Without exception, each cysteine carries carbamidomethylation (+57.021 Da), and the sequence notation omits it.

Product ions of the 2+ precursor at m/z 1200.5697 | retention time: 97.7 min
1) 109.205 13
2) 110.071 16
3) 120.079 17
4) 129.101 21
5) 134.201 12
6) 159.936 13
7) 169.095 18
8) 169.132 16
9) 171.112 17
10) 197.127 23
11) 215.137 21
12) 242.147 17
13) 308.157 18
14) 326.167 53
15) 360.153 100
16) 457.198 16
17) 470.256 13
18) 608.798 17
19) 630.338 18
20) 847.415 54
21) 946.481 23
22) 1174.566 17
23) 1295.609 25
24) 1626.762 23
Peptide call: EITAPFDPAYAYDVGAWNIMR (0.60); alternatively other (0.40)
Observed mass: 2399.125 Da
Peak identities: imm F (120.079); a2 (215.137); b3-18 (326.167); internal-PFD (360.153); y7 (847.415); y8 (946.481); y11 (1295.609); y14 (1626.762)

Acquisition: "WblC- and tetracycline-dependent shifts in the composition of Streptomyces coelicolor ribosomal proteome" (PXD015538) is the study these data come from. Material from Streptomyces coelicolor A3(2) was analysed. Digested with trypsin. Precursors were fragmented using HCD; instrument: Q Exactive.